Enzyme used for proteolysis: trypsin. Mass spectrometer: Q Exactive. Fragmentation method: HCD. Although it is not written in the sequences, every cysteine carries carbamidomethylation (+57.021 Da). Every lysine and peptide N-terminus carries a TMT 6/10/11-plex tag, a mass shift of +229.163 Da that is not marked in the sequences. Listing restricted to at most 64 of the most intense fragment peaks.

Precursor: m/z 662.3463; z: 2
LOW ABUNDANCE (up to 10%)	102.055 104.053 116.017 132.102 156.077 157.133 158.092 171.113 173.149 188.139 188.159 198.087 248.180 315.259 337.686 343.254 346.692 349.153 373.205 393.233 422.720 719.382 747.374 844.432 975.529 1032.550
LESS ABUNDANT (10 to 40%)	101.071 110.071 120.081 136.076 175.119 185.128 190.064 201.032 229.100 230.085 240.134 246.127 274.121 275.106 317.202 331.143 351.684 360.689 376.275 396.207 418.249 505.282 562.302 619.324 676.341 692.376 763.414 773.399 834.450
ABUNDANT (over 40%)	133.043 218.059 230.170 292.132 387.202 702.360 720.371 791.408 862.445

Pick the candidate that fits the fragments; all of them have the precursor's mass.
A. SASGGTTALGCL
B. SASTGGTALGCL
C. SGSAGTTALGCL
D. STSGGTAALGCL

Answer: D (STSGGTAALGCL). b and y ions matched: 8 for A, 8 for B, 8 for C and 13 for D.

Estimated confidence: fairly high
Peak identities: y1 132.102 | y2 292.132 | y3 349.153 | b1 317.202 | b2 418.249 | b3 505.282 | b4 562.302 | b5 619.324 | b6 720.371 | b7 791.408 | b8 862.445 | b9 975.529 | b10 1032.550 | y2-H2O 274.121 | y3-H2O 331.143 | b6-H2O 702.360 | b7-H2O 773.399 | b8-H2O 844.432 | a6 692.376 | a7 763.414 | a8 834.450 | C(cam) immonium 133.043 | whole tag 230.170